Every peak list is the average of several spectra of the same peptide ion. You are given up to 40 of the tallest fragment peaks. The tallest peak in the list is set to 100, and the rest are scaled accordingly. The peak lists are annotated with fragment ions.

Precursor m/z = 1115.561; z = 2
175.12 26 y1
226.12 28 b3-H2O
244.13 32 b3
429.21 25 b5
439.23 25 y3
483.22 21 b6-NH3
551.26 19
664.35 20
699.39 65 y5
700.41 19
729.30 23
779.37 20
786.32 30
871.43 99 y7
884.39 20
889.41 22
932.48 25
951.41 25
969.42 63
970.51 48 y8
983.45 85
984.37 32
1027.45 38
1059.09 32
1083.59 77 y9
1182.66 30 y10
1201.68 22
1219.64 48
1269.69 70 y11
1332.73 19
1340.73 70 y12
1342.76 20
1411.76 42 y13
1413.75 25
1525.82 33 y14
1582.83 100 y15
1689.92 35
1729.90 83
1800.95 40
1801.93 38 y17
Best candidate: ATANAAF[Deamidated]GNAASVLVGDFIYTR, probability 99%
Mods: deamidation on F7
Matched intensity: 52%
Order not fixed by the main ion series: A1-A3, N4-A5, A6-F7, G16-D17, F18-I19, Y20-T21

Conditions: Biological source: Escherichia coli. The method of fragmentation was HCD.